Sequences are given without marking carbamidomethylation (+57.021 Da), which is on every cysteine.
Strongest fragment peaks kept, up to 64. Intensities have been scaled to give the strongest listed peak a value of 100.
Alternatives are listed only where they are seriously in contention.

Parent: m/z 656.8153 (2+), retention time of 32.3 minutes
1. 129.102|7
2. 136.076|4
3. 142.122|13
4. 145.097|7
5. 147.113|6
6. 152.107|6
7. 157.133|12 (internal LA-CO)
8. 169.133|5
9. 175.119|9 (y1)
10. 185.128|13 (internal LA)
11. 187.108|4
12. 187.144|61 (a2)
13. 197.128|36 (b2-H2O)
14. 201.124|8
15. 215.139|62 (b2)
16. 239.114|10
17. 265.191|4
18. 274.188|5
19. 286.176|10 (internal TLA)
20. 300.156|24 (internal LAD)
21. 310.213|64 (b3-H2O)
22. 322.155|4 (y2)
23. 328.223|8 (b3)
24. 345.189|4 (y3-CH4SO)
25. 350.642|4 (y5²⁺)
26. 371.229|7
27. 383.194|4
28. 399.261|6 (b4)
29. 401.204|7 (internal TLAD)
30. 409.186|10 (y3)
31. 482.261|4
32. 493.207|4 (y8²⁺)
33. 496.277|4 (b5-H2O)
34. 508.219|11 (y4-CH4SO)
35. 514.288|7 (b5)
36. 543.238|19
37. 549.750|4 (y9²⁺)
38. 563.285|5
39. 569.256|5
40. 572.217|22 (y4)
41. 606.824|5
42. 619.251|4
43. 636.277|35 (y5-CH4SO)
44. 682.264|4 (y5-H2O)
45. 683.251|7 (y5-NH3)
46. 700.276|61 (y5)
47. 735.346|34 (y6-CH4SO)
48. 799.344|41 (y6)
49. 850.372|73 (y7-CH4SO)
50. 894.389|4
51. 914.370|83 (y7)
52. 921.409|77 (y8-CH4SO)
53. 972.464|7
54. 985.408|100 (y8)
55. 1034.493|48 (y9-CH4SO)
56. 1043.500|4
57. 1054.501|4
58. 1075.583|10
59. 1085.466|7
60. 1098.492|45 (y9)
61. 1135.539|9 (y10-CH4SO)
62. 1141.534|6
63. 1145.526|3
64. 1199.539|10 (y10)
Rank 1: LTLADVQM[+31.9898]SM[+15.9949]R, 0.90
Formula: C52H93N15O20S2; Calculated mass: 1311.6163 Da

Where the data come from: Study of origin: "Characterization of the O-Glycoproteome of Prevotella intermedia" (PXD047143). The sample was taken from Prevotella intermedia ATCC 25611 = DSM 20706. Sample conditions: strain: ATCC 25611. Proteolysis was carried out with trypsin. What were the spectra measured on? Orbitrap Fusion Lumos.